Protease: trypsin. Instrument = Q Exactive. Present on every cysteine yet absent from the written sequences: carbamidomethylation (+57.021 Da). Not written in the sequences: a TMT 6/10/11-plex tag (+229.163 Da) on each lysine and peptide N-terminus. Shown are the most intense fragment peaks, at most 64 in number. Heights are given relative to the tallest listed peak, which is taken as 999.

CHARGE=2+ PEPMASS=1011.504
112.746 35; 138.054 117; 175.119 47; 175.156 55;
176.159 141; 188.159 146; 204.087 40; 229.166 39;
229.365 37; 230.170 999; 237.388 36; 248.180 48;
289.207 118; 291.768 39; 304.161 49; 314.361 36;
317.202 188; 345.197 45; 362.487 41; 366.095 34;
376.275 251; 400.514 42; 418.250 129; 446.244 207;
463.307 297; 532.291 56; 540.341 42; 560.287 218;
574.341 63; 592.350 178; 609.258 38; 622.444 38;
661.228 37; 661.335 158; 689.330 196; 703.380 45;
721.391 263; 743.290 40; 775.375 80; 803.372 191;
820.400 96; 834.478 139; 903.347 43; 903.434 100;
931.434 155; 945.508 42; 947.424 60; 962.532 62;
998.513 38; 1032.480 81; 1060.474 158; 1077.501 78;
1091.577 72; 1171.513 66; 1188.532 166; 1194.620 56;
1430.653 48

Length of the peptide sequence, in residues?
Length: 13 residues.

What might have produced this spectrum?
{"SENENQEQIEESK": "confident"}

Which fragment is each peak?
376.28: y1; 463.31: y2; 592.35: y3; 721.39: y4; 834.48: y5; 962.53: y6; 1091.58: y7; 317.20: b1; 446.24: b2; 560.29: b3; 689.33: b4; 803.37: b5; 931.43: b6; 1060.47: b7; 1188.53: b8; 1430.65: b10; 574.34: y3-H2O; 703.38: y4-H2O; 945.51: y6-NH3; 1171.51: b8-NH3; 289.21: a1; 418.25: a2; 532.29: a3; 661.34: a4; 775.38: a5; 903.43: a6; 1032.48: a7; 230.17: cleaved tag

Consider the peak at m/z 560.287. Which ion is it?
The peak at m/z 560.287 comes from b3, that is, the first 3 residues (SEN), charge 1+.